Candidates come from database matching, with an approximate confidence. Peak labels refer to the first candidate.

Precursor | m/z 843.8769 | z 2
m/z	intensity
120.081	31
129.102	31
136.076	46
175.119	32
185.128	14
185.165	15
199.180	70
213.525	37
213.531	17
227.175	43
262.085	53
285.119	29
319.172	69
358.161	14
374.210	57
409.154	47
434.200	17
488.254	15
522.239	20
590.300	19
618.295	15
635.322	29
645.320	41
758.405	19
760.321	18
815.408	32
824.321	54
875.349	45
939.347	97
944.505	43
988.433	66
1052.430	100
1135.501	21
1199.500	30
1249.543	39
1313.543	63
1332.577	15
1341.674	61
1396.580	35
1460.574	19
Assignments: [(175.119, "y(1) +R"), (319.172, "y(3) +GS"), (434.200, "y(4) +D"), (824.321, "y(7) +NEM(+15.99)"), (939.347, "y(8) +D"), (1052.430, "y(9) +L"), (1199.500, "y(10) +F"), (1313.543, "y(11) +N"), (1460.574, "y(12) +M(+15.99)"), (227.175, "b(2) +II"), (374.210, "b(3) +M(+15.99)"), (488.254, "b(4) +N"), (635.322, "b(5) +F"), (760.321, "y(7)-CH4SO"), (875.349, "y(8)-CH4SO"), (988.433, "y(9)-CH4SO"), (1135.501, "y(10)-CH4SO"), (1249.543, "y(11)-CH4SO"), (1396.580, "y(12)-CH4SO"), (618.295, "b(5)-NH3"), (199.180, "a(2)"), (262.085, "M(+15.99)N internal"), (409.154, "M(+15.99)NF internal"), (522.239, "IM(+15.99)NF internal"), (120.081, "imm F")]
Best candidate: IIM(+15.99)NFLDNEM(+15.99)DGSR
Estimated probability: 0.99
Matched intensity: 71% | Backbone bonds with an ion: 9 of 13 | Measured neutral mass: 1685.739 Da

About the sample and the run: The biological source of the sample is Nicotiana benthamiana. Experimental condition: material: leaf; extract: streptavidin-enriched biotinylated proteins; treatment: biotin labelling; method: Q Exactive HF, top7; pooled peak list. Cleavage enzyme: trypsin. Peaks come from MaxQuant's processed lists, in which most multiply charged fragments are given as 1+.